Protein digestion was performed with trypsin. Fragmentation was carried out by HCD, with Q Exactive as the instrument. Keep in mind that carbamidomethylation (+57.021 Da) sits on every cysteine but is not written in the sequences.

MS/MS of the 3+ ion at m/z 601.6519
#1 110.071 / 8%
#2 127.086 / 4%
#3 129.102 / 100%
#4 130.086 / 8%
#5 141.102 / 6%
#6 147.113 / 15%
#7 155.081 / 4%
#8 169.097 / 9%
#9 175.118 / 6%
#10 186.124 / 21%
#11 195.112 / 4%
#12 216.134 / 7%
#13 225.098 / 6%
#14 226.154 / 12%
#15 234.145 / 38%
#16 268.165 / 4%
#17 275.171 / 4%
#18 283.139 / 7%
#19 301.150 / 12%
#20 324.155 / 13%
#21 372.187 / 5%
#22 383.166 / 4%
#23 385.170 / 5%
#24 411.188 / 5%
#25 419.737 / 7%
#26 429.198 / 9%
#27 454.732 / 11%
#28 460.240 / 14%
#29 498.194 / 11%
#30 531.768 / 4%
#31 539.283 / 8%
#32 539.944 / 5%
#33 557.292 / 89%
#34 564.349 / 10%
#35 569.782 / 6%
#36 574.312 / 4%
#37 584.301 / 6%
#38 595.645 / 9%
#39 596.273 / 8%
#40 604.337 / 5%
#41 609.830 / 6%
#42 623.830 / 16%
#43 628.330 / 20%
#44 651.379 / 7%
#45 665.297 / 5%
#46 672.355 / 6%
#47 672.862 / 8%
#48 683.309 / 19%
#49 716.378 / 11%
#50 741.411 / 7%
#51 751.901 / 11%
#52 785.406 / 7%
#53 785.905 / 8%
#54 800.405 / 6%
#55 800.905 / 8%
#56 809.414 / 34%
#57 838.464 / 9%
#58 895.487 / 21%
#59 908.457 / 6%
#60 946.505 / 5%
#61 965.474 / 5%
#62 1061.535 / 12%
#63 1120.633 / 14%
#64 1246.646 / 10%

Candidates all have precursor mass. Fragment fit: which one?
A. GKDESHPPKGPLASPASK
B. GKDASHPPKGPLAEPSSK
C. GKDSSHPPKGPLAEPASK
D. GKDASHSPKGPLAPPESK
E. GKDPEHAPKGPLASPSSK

D
Totals of matched b and y ions: 7 for A, 12 for B, 7 for C, 28 for D and 7 for E.

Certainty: almost certain
Annotation:
ion	m/z
immonium H	110.071
GP-CO internal	127.086
y1-H2O	129.102
y1-NH3	130.086
y1	147.113
GP internal	155.081
b2-NH3	169.097
b2	186.124
PP internal	195.112
y2-H2O	216.134
SH internal	225.098
PK internal	226.154
y2	234.145
GPL internal	268.165
b3-H2O	283.139
b3	301.150
PPE internal	324.155
b4	372.187
ASHS internal	383.166
PPES internal	411.188
y8++	419.737
b9++	454.732
y4	460.240
b11++	531.768
y5-H2O	539.283
y16+++	539.944
y5	557.292
PKGPLA internal	564.349
precursor-H2O+++	595.645
b6	596.273
y12++	604.337
b13++	623.830
y6	628.330
b7-H2O	665.297
b14++	672.355
y13++	672.862
b7	683.309
y14++	716.378
y7	741.411
y15++	751.901
b16++	785.406
b16++ M+1	785.905
y16-H2O++	800.405
y16-NH3++	800.905
y16++	809.414
y8	838.464
y9	895.487
b9	908.457
b10	965.474
y11	1120.633
b13	1246.646